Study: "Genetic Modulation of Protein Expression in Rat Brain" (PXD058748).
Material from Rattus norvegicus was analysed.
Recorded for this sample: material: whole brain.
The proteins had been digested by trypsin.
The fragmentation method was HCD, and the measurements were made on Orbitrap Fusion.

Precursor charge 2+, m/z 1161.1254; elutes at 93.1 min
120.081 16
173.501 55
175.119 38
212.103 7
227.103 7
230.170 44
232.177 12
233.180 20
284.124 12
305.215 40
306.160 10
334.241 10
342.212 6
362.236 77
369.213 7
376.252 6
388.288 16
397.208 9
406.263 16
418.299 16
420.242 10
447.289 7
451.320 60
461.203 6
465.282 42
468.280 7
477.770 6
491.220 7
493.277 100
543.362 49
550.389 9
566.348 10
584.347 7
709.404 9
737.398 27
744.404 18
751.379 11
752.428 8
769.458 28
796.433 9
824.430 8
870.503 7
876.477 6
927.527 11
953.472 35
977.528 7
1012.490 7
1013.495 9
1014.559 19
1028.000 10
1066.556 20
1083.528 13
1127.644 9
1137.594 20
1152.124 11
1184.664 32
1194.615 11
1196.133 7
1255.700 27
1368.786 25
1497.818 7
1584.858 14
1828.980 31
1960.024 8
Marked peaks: 120.08 -> imm. F, 175.12 -> y_1, 227.10 -> int. PE, 284.12 -> int. PEG, 305.22 -> tag ion, 334.24 -> a_1, 362.24 -> b_1, 397.21 -> int. PEGL, 461.20 -> int. PFSE, 465.28 -> a_2, 493.28 -> b_2, 543.36 -> y_5, 709.40 -> a_4, 737.40 -> b_4, 752.43 -> y_7-17, 769.46 -> y_7, 796.43 -> a_5, 824.43 -> b_5, 870.50 -> y_8, 927.53 -> y_9, 953.47 -> b_6, 1014.56 -> y_10, 1066.56 -> b_7, 1127.64 -> y_11, 1137.59 -> b_8, 1152.12 -> precursor-18^2+, 1184.66 -> y_12, 1194.62 -> b_9, 1255.70 -> y_13, 1368.79 -> y_14, 1497.82 -> y_15, 1584.86 -> y_16, 1828.98 -> y_18, 1960.02 -> y_19
Proposed peptide: [+304.2071]-GMPFSELAGLSGTPEGLVVR - 99%
PTMs: a TMTpro tag on the N-terminus; Error: -2.5 ppm; Intensity explained: 65%